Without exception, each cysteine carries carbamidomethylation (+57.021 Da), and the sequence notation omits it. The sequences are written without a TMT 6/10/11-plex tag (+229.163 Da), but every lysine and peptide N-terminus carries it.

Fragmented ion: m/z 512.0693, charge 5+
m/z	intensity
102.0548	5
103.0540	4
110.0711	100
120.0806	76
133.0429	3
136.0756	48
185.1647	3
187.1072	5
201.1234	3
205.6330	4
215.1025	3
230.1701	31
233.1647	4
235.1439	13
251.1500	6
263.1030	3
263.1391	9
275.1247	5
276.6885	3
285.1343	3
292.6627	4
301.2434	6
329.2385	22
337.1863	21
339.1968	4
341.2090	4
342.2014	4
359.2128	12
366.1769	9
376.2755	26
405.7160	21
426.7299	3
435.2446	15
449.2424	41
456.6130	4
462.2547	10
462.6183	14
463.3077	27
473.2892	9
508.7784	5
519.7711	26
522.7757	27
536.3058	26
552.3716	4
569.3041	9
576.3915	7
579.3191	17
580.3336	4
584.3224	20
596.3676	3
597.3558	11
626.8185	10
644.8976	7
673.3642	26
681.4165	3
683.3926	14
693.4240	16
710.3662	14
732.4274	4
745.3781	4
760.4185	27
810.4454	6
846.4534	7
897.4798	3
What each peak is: 376.2755 y1 | 536.3058 y2 | 673.3642 y3 | 337.1863 y3^2 | 405.7160 y4^2 | 462.2547 y5^2 | 519.7711 y6^2 | 569.3041 y7^2 | 626.8185 y8^2 | 329.2385 b1 | 597.3558 b4 | 760.4185 b5 | 897.4798 b6 | 449.2424 b6^2 | 522.7757 b7^2 | 579.3191 b8^2 | 710.3662 b10^2 | 580.3336 b4-17 | 301.2434 a1 | 732.4274 a5 | 187.1072 DV-28 internal | 215.1025 DV internal | 251.1500 LH internal | 263.1030 FD internal | 275.1247 HH internal | 285.1343 HF internal | 366.1769 DLH internal | 110.0711 imm. H | 120.0806 imm. F | 133.0429 imm. C(cam) | 136.0756 imm. Y | 230.1701 tag ion
Sequence: VPGNYHFLFDVDLHHCK, probability 99%
Modifications: only the fixed ones
Chemical formula: C113[13C]8H176N28[15N]2O29S
Calculated mass: 2555.3149 Da
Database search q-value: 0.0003
Protein match: Protein HP-20 homolog (Q2KIT0)
Residues: 110-126
Species: Bos taurus
Precursor neutral mass: 2555.310 Da
Likely also present: EPQVYVLDPPKEELSK/5 at m/z 512.50, with 463.3077 y2 | 576.3915 y3 | 584.3224 b3 | 683.3926 b4 | 846.4534 b5

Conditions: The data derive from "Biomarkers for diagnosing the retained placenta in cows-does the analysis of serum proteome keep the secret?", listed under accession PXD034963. Organism of origin: Bos taurus. Experimental condition: material: serum; time: 12-24 h after calving; mixed groups: retained placenta and physiologic puerperium samples plus pooled internal standard. Digestion of the proteins employed trypsin. MS instrument: Q Exactive.